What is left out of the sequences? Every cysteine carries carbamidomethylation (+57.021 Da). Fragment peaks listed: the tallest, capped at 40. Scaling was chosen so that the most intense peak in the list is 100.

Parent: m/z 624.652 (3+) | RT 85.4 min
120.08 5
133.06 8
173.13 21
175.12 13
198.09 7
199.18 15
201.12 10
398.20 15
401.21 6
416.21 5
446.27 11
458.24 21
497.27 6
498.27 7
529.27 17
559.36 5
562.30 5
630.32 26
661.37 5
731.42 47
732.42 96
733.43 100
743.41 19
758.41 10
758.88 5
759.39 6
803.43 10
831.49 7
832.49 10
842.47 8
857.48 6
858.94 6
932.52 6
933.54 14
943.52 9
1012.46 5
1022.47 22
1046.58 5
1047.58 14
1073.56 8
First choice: EAADGIEGSVTVLTAGPER
Estimated probability: 0.90
Modifications: none
Elemental formula: C78H130N22O31
Intensity explained: 20%
Backbone bonds with an ion: 8 of 18
From protein: Electron transfer flavoprotein subunit beta (etfB, P9WNG7)
Position in protein: 54-72
Stretches of unproven order: E1-V10, P17-E18
Annotation:
- 175.12: y1
- 401.21: y3
- 458.24: y4
- 529.27: y5
- 630.32: y6
- 743.41: y7
- 842.47: y8
- 943.52: y9
- 1012.46: b11-H2O

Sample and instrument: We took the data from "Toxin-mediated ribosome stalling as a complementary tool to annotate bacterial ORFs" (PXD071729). The origin of the sample is Mycobacterium tuberculosis H37Rv. Protein digestion was performed with trypsin. Instrument | Orbitrap Eclipse.